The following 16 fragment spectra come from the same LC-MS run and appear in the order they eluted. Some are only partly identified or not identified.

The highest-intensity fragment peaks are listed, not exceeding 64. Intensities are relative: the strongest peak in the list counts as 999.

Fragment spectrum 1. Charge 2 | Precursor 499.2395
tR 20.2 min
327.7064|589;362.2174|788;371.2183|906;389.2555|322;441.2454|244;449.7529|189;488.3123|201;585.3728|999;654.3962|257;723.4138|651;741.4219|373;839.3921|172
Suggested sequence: ASSS[Phospho]PVTLR (near certain)
Fragment matches: 389.2555 -> y3, 488.3123 -> y4, 585.3728 -> y5, 839.3921 -> y7, 654.3962 -> y6-H3PO4, 327.7064 -> y6-H3PO4++, 741.4219 -> y7-H3PO4, 371.2183 -> y7-H3PO4++

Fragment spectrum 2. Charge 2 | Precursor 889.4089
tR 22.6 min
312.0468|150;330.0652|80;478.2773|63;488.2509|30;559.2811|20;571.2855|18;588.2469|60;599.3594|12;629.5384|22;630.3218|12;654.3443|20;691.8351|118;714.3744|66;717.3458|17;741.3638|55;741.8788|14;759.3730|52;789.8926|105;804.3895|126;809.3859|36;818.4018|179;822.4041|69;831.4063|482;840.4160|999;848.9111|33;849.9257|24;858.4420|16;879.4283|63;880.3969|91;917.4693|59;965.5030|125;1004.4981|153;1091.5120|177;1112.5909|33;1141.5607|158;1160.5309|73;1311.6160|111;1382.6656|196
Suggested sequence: TPVAS[Phospho]THSISSAATPDR (likely); or TPVAST[Phospho]HSISSAATPDR (long shot)
Fragment matches (first sequence): 488.2509 -> y4, 559.2811 -> y5, 630.3218 -> y6, 717.3458 -> y7, 804.3895 -> y8, 917.4693 -> y9, 1004.4981 -> y10, 1141.5607 -> y11, 571.2855 -> y11++, 1311.6160 -> y13-H3PO4, 1382.6656 -> y14-H3PO4, 691.8351 -> y14-H3PO4++, 741.3638 -> y15-H3PO4++, 789.8926 -> y16-H3PO4++, 840.4160 -> precursor-H3PO4++, 880.3969 -> precursor-H2O++

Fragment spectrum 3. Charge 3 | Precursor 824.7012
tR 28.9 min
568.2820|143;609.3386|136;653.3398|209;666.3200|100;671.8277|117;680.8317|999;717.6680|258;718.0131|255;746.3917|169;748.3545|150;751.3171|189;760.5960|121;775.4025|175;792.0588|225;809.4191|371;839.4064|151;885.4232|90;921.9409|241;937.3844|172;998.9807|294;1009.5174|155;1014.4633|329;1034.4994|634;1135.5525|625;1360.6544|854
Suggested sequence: S[Phospho]PGPGPGPGAGAEPGATGGSSHFISSR (very likely)
Fragment matches: 609.3386 -> y5, 746.3917 -> y6, 1034.4994 -> y10, 1135.5525 -> y11, 568.2820 -> y11++, 1360.6544 -> y14, 680.8317 -> y14++, 921.9409 -> y20++, 998.9807 -> y22++, 671.8277 -> y14-H2O++, 885.4232 -> b12-H3PO4, 1014.4633 -> b13-H3PO4, 792.0588 -> precursor-H3PO4+++

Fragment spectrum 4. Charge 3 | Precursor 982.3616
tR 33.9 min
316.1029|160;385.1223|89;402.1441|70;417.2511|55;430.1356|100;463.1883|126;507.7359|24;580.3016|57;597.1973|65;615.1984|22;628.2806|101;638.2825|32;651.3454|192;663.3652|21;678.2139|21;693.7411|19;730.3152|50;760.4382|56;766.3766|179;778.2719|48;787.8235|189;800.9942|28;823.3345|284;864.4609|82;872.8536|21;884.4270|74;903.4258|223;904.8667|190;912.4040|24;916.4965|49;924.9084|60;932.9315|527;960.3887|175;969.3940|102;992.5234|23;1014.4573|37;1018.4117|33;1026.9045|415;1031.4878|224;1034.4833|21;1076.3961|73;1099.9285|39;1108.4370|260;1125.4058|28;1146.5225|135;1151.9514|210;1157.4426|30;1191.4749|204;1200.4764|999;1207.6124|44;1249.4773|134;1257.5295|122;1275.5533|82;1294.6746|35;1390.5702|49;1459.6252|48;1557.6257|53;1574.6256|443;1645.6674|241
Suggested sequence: EGM[Oxidation]NPSYDEYADS[Phospho]DEDQHDAYLER (near certain)
Fragment matches: 417.2511 -> y3, 580.3016 -> y4, 651.3454 -> y5, 766.3766 -> y6, 903.4258 -> y7, 1031.4878 -> y8, 1146.5225 -> y9, 1275.5533 -> y10, 638.2825 -> y10++, 1390.5702 -> y11, 1157.4426 -> y18++, 1249.4773 -> y20++, 1014.4573 -> y8-NH3, 507.7359 -> y8-NH3++, 1257.5295 -> y10-H2O, 1459.6252 -> y12-H3PO4, 730.3152 -> y12-H3PO4++, 1574.6256 -> y13-H3PO4, 787.8235 -> y13-H3PO4++, 1645.6674 -> y14-H3PO4, 823.3345 -> y14-H3PO4++, 904.8667 -> y15-H3PO4++, 969.3940 -> y16-H3PO4++, 1026.9045 -> y17-H3PO4++, 1108.4370 -> y18-H3PO4++, 1151.9514 -> y19-H3PO4++, 1200.4764 -> y20-H3PO4++, 430.1356 -> b4-H2O, 615.1984 -> b6-NH3, 778.2719 -> b7-NH3

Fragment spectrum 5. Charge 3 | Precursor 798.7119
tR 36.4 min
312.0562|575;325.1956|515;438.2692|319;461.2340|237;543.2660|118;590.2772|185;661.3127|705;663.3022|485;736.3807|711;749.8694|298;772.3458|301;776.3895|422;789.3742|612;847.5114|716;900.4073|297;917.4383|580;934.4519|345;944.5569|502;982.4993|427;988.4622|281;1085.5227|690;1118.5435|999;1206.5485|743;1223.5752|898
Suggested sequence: LGSTAPQVLSTSS[Phospho]PAQQAENEAK (toss-up); or LGSTAPQVLS[Phospho]TSSPAQQAENEAK (long shot); or LGSTAPQVLSTS[Phospho]SPAQQAENEAK (long shot); or LGSTAPQVLST[Phospho]SSPAQQAENEAK (long shot)
Fragment matches (first sequence): 461.2340 -> y4, 590.2772 -> y5, 661.3127 -> y6, 789.3742 -> y7, 917.4383 -> y8, 988.4622 -> y9, 1085.5227 -> y10, 543.2660 -> y10++, 772.3458 -> y7-NH3, 900.4073 -> y8-NH3, 438.2692 -> internal-PQVL

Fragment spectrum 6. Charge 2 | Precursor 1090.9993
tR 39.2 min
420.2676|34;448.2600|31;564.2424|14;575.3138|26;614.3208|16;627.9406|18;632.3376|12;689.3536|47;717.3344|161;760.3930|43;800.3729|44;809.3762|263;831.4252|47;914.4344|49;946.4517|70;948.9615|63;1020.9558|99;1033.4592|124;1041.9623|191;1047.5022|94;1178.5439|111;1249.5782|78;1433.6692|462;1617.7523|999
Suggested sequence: VSS[Phospho]PLPSPSAMTDAANSQAAAK (very likely)
Fragment matches: 575.3138 -> y6, 689.3536 -> y7, 760.3930 -> y8, 831.4252 -> y9, 946.4517 -> y10, 1047.5022 -> y11, 1178.5439 -> y12, 1249.5782 -> y13, 1433.6692 -> y15, 717.3344 -> y15++, 1617.7523 -> y17, 809.3762 -> y17++, 914.4344 -> y19++, 564.2424 -> b5, 800.3729 -> y17-H2O++, 948.9615 -> y20-H3PO4++

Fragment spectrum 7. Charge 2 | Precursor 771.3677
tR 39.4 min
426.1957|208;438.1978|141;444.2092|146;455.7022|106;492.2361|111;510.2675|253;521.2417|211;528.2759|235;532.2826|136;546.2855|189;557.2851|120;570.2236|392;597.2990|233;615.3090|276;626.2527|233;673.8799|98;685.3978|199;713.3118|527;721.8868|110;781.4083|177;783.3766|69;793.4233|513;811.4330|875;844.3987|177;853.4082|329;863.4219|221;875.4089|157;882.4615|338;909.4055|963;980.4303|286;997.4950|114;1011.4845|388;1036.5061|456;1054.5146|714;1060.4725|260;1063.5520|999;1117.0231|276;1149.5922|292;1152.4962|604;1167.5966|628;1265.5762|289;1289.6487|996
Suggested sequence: YLLGDAPVS[Phospho]PSSQK (toss-up); or YLLGDAPVSPSS[Phospho]QK (long shot); or YLLGDAPVSPS[Phospho]SQK (long shot)
Fragment matches (first sequence): 546.2855 -> y5, 909.4055 -> y8, 980.4303 -> y9, 1152.4962 -> y11, 1265.5762 -> y12, 528.2759 -> y5-H2O, 882.4615 -> y9-H3PO4, 997.4950 -> y10-H3PO4, 1054.5146 -> y11-H3PO4, 1167.5966 -> y12-H3PO4, 615.3090 -> b6-H2O, 811.4330 -> b8-H2O

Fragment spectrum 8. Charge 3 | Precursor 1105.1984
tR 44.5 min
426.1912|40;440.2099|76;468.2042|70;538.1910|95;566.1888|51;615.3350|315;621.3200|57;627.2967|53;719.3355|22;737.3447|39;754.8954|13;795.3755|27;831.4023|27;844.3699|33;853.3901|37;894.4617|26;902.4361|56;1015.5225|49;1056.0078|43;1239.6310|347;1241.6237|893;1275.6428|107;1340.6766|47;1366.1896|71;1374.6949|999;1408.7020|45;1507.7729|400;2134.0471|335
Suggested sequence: SDS[Phospho]PVPTAPTSGGPKPSTASAVPELATDPELEK (likely); or S[Phospho]DSPVPTAPTSGGPKPSTASAVPELATDPELEK (long shot)
Fragment matches (first sequence): 615.3350 -> y5, 831.4023 -> y7, 902.4361 -> y8, 1015.5225 -> y9, 1241.6237 -> y11, 621.3200 -> y11++, 1340.6766 -> y12, 1275.6428 -> y26++, 1374.6949 -> y28++, 566.1888 -> b5, 1366.1896 -> y28-NH3++, 468.2042 -> b5-H3PO4, 737.3447 -> b8-H3PO4, 538.1910 -> a5, 627.2967 -> internal-PELATD

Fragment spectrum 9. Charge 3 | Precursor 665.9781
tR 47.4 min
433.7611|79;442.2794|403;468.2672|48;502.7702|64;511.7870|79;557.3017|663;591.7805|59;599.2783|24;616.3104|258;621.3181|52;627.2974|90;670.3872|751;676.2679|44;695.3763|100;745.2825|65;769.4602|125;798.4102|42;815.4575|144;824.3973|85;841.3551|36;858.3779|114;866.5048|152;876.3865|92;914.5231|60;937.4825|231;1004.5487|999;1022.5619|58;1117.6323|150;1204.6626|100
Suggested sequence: AGMSSNQSISS[Phospho]PVLDAVPR (very likely)
Fragment matches: 442.2794 -> y4, 557.3017 -> y5, 670.3872 -> y6, 769.4602 -> y7, 866.5048 -> y8, 433.7611 -> y8++, 676.2679 -> b7, 876.3865 -> b9, 468.2672 -> y9-H3PO4++, 1022.5619 -> y10-H3PO4, 511.7870 -> y10-H3PO4++, 745.2825 -> b8-H2O, 858.3779 -> b9-H2O

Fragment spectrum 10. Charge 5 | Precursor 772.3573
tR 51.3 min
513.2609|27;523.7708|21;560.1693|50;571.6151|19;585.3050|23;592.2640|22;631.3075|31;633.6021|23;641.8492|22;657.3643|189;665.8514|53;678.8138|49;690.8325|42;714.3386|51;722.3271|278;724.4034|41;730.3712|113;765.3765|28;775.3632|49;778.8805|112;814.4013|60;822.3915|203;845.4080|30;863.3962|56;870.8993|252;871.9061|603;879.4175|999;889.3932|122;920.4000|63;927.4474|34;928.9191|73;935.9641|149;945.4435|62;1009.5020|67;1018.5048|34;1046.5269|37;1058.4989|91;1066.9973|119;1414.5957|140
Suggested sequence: TVKPVENKDDDDSIADFLNS[Phospho]DEEEDRVSLQNLK (very likely)
Fragment matches: 665.8514 -> y11++, 730.3712 -> y12++, 1058.4989 -> y17++, 678.8138 -> b12++, 722.3271 -> b13++, 778.8805 -> b14++, 814.4013 -> b15++, 871.9061 -> b16++, 945.4435 -> b17++, 822.3915 -> y14-H3PO4++, 879.4175 -> y15-H3PO4++, 935.9641 -> y16-H3PO4++, 1009.5020 -> y17-H3PO4++, 1066.9973 -> y18-H3PO4++, 863.3962 -> b16-NH3++

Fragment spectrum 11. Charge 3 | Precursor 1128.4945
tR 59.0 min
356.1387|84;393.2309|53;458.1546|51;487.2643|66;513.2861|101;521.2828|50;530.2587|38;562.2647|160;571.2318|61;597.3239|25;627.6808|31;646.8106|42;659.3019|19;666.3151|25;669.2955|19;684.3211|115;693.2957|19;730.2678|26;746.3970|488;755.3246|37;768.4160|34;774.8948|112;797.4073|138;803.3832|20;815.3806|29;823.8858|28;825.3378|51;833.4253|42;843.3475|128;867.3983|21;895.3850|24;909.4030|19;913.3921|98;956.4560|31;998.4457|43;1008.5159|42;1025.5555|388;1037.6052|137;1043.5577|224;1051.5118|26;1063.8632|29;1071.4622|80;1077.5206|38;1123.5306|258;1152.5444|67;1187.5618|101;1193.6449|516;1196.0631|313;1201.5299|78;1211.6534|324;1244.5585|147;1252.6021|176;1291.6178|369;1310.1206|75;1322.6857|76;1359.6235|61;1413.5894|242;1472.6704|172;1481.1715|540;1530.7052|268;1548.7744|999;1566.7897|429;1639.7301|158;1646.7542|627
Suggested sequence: LLGS[Phospho]SEDLSSDSESHLPEEPAPLS[Phospho]PQQAFR (toss-up); or LLGSS[Phospho]EDLSSDSESHLPEEPAPLS[Phospho]PQQAFR (long shot)
Fragment matches (first sequence): 393.2309 -> y3, 521.2828 -> y4, 746.3970 -> y6, 913.3921 -> y7, 1123.5306 -> y9, 562.2647 -> y9++, 1291.6178 -> y11, 1646.7542 -> y14, 823.8858 -> y14++, 1201.5299 -> y21++, 895.3850 -> b8, 1025.5555 -> y9-H3PO4, 513.2861 -> y9-H3PO4++, 1193.6449 -> y11-H3PO4, 597.3239 -> y11-H3PO4++, 1322.6857 -> y12-H3PO4, 1548.7744 -> y14-H3PO4, 774.8948 -> y14-H3PO4++, 815.3806 -> y14-NH3++, 1051.5118 -> y19-H3PO4++, 1152.5444 -> y21-H3PO4++, 1196.0631 -> y22-H3PO4++, 1252.6021 -> y23-H3PO4++, 1310.1206 -> y24-H3PO4++, 684.3211 -> b7-H3PO4, 797.4073 -> b8-H3PO4, 1639.7301 -> b16-H3PO4

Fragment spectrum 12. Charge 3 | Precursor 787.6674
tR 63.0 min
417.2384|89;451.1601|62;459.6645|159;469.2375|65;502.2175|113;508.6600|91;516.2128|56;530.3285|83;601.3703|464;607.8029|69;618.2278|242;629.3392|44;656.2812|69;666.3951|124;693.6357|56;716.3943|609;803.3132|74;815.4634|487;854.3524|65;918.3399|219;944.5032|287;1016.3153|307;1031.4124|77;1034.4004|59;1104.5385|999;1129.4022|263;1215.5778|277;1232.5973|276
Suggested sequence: S[Phospho]NDRNSM[Oxidation]DIQC[Carbamidomethyl]EVDALLER (toss-up); or SNDRNS[Phospho]M[Oxidation]DIQC[Carbamidomethyl]EVDALLER (toss-up)
Fragment matches (first sequence): 530.3285 -> y4, 601.3703 -> y5, 716.3943 -> y6, 815.4634 -> y7, 944.5032 -> y8, 1104.5385 -> y9, 1232.5973 -> y10, 1016.3153 -> b8, 508.6600 -> b8++, 1129.4022 -> b9, 1215.5778 -> y10-NH3, 607.8029 -> y10-H2O++, 656.2812 -> b6-H3PO4, 803.3132 -> b7-H3PO4, 918.3399 -> b8-H3PO4, 1031.4124 -> b9-H3PO4, 516.2128 -> b9-H3PO4++

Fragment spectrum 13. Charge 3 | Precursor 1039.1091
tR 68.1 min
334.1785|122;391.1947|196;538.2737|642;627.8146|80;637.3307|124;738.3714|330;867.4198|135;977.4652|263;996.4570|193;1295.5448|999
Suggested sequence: YGLLANTEDPTEM[Oxidation]ASLDS[Phospho]DEETVFESR (very likely)
Fragment matches: 391.1947 -> y3, 637.3307 -> y5, 738.3714 -> y6, 867.4198 -> y7, 996.4570 -> y8, 334.1785 -> b3, 977.4652 -> b9, 1295.5448 -> y11-H3PO4

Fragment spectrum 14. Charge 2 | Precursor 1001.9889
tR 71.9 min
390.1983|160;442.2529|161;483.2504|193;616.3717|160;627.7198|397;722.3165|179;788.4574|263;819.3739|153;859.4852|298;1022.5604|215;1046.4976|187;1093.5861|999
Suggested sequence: TIS[Phospho]AQDTLAYATALLNEK (toss-up); or T[Phospho]ISAQDTLAYATALLNEK (long shot); or TISAQDT[Phospho]LAYATALLNEK (long shot)
Fragment matches (first sequence): 390.1983 -> y3, 616.3717 -> y5, 788.4574 -> y7, 859.4852 -> y8, 1022.5604 -> y9, 1093.5861 -> y10, 483.2504 -> b5-H3PO4, 1046.4976 -> b10-H3PO4

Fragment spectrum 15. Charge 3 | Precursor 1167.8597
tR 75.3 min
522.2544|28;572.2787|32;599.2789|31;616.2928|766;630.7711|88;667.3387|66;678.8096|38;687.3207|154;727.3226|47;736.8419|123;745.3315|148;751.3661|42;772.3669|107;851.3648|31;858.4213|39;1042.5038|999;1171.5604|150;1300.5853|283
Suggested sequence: ETINNLDTS[Phospho]SSDFTILQEIEEPSLEPENEK (long shot); or ETINNLDTSS[Phospho]SDFTILQEIEEPSLEPENEK (long shot); or ETINNLDTSSS[Phospho]DFTILQEIEEPSLEPENEK (long shot); or ET[Phospho]INNLDTSSSDFTILQEIEEPSLEPENEK (long shot)
Fragment matches (first sequence): 616.2928 -> y5, 745.3315 -> y6, 858.4213 -> y7, 1042.5038 -> y9, 1171.5604 -> y10, 1300.5853 -> y11, 727.3226 -> y6-H2O, 667.3387 -> b6-H2O

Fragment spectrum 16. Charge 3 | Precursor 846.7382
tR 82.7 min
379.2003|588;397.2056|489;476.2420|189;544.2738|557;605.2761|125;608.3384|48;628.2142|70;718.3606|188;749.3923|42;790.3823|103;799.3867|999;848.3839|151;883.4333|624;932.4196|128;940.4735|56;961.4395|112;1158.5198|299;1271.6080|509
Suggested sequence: [Acetyl]-ALTSFLPAPTQLS[Phospho]QDQLEAEEK (very likely)
Fragment matches: 476.2420 -> y4, 605.2761 -> y5, 718.3606 -> y6, 961.4395 -> y8, 848.3839 -> y14++, 932.4196 -> y16++, 1158.5198 -> y10-H3PO4, 1271.6080 -> y11-H3PO4, 799.3867 -> y14-H3PO4++, 883.4333 -> y16-H3PO4++, 397.2056 -> b4-H2O, 544.2738 -> b5-H2O, 608.3384 -> internal-PAPTQL

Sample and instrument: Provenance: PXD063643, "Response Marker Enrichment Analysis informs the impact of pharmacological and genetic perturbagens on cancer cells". The analysed material came from Homo sapiens. Protein cleavage by trypsin. Run on Q Exactive.